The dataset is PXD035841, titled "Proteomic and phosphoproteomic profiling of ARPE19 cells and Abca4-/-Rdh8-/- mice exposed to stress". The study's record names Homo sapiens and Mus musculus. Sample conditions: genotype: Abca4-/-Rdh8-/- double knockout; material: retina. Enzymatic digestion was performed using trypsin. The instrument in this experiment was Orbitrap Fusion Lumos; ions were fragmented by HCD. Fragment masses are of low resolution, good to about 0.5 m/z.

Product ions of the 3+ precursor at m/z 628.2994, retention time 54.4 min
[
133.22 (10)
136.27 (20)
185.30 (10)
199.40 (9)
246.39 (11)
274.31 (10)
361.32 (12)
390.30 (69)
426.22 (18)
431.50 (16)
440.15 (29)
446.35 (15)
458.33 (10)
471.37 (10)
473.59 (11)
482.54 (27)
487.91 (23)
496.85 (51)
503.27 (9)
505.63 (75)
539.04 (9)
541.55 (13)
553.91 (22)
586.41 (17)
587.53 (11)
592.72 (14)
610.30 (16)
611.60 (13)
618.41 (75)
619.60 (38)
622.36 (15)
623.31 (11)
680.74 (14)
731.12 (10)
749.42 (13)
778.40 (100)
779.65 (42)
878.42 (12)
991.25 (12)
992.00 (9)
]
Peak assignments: y3 (390.30), y5 (618.41), y6 (778.40), y7²⁺ (446.35), b4 (458.33), b5 (586.41), b6 (749.42), b7 (878.42), parent-H2O³⁺ (622.36), Y immonium (136.27), y5+i (619.60)
Call: ADRDQYELLC[+57.0215]LDNTR picked at isotope +1
Estimated probability: 90%
Bond coverage: 8 of 14; Neutral mass: 1881.876 Da (M+1 peak)